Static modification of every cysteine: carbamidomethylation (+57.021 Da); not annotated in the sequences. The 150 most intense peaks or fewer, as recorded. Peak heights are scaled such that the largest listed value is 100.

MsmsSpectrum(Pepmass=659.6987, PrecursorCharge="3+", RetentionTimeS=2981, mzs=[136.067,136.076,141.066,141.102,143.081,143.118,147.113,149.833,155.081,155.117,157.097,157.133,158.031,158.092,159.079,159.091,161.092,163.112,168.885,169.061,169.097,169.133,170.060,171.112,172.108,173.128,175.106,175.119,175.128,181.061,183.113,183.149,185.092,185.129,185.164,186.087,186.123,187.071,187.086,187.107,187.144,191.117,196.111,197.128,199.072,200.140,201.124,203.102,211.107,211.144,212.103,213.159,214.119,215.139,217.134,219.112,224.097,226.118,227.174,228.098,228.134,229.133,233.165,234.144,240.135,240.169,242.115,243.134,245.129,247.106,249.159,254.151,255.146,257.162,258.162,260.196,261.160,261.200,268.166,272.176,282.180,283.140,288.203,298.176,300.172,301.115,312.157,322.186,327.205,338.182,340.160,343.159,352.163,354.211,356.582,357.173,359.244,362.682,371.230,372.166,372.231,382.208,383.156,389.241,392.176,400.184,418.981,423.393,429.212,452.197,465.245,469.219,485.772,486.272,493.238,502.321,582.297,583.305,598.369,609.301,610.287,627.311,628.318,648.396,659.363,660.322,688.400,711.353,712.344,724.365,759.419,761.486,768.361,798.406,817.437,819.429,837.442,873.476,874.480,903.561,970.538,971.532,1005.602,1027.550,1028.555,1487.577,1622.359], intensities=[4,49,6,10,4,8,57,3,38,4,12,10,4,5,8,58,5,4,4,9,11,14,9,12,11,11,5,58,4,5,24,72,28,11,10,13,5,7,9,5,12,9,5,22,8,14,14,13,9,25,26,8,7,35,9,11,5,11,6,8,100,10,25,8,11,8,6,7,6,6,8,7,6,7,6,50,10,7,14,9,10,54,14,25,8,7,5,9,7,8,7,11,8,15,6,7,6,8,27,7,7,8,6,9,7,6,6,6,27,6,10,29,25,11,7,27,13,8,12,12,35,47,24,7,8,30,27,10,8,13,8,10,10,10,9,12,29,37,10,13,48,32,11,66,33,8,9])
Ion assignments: b2 (228.13), y9 (1027.55), imm. W (159.09), y1 (147.11), internal-PGQ (283.14), y2 (260.20), y8 (970.54), b7 (627.31), y7 (873.48), b7-NH3 (610.29), y9 isotope (1028.56), b9 (837.44), internal-PGQW (469.22), y3-H2O (371.23), y4 (502.32), y5 (688.40), internal-WIE (429.21), internal-GGP (212.10), y8++ (485.77), b7 isotope (628.32), a2 (200.14), internal-GPI (268.17), b8 (724.37), b7-H2O (609.30), b9-H2O (819.43), internal-NVE (343.16), y8++ isotope (486.27), y7 isotope (874.48), y16-NH3++ (817.44), y3 (389.24), b2-NH3 (211.11), internal-GPGQ (340.16), b3 (327.21), y2 isotope (261.20), y3-H2O isotope (372.23), internal-EGGG (301.12), internal-GQW (372.17), internal-NVEG (400.18)
Match: INVEGGGPIIGPGQWIEIK
Confidence: very high, 99%
Other possibilities: none
Modifications: none | Error: +0.6 ppm | Share of listed intensity explained: 44% | Bond coverage: 13 of 18 | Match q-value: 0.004 | Peptide ends: one end was not made by the enzyme | Order not shown by the fragments: I1-N2, E4-G7, G13-Q14

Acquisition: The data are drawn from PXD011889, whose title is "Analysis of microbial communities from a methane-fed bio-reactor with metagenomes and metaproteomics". Experimental condition: organism: bioreactor microbial community (Methylocystis, Pseudoxanthomonas, Meiothermus); treatment: methane with selenate as electron acceptor. Cleavage enzyme: trypsin. Instrument: Q Exactive Plus, HCD.